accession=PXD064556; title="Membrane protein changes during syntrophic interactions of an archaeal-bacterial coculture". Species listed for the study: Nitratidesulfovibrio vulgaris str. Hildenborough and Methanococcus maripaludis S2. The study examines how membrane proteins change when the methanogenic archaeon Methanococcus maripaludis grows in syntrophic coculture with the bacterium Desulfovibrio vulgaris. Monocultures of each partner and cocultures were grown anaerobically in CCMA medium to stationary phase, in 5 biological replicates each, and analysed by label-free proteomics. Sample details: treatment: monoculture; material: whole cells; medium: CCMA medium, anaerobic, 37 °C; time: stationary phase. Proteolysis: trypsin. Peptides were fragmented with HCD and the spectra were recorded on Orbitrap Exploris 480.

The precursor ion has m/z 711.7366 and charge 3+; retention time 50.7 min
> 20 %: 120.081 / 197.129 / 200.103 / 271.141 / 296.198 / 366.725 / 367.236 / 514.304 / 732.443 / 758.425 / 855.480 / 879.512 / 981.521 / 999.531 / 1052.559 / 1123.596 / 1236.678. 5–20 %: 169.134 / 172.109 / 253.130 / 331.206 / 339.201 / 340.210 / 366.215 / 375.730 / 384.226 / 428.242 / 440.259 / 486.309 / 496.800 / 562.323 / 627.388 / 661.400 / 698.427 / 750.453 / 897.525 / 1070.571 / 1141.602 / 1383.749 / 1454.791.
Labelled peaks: no assignments
Proposed sequence: unidentified
Measured neutral mass: 2132.188 Da